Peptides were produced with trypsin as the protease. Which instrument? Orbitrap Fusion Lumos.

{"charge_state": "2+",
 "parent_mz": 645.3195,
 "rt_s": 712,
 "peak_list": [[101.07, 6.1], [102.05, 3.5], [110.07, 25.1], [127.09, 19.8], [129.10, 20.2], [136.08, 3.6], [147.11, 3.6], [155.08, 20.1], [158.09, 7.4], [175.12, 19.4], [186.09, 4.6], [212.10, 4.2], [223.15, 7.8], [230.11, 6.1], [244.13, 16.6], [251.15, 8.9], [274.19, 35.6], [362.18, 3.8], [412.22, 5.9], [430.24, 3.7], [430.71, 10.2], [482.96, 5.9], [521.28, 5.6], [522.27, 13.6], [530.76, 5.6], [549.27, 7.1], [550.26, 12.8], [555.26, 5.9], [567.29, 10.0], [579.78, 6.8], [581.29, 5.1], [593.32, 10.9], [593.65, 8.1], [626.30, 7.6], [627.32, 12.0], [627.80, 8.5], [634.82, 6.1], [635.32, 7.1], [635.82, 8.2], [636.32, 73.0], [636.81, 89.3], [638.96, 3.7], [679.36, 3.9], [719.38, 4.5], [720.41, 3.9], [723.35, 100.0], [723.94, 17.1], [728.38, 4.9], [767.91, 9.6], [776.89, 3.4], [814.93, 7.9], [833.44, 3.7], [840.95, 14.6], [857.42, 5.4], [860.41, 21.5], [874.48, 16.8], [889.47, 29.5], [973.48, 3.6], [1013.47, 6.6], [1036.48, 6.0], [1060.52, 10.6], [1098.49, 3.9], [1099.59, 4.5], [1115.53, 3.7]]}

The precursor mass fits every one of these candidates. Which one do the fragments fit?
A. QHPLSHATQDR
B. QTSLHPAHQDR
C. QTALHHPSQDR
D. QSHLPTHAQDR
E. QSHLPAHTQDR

B, that is, QTSLHPAHQDR.

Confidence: 99%
Matched peaks: 101.07 -> a1 | 110.07 -> imm. H | 158.09 -> y1-NH3 | 175.12 -> y1 | 212.10 -> b2-H2O | 223.15 -> int LH-CO | 230.11 -> b2 | 251.15 -> int LH | 362.18 -> y6^2 | 412.22 -> b4-H2O | 430.71 -> y7^2 | 530.76 -> y9^2 | 549.27 -> b5-H2O | 550.26 -> b5-NH3 | 555.26 -> y4 | 567.29 -> b5 | 581.29 -> y10^2 | 626.30 -> y5 | 636.32 -> prec-H2O^2 | 636.81 -> prec-NH3^2 | 723.35 -> y6 | 860.41 -> y7 | 1060.52 -> y9 | 1098.49 -> b10-NH3 | 1115.53 -> b10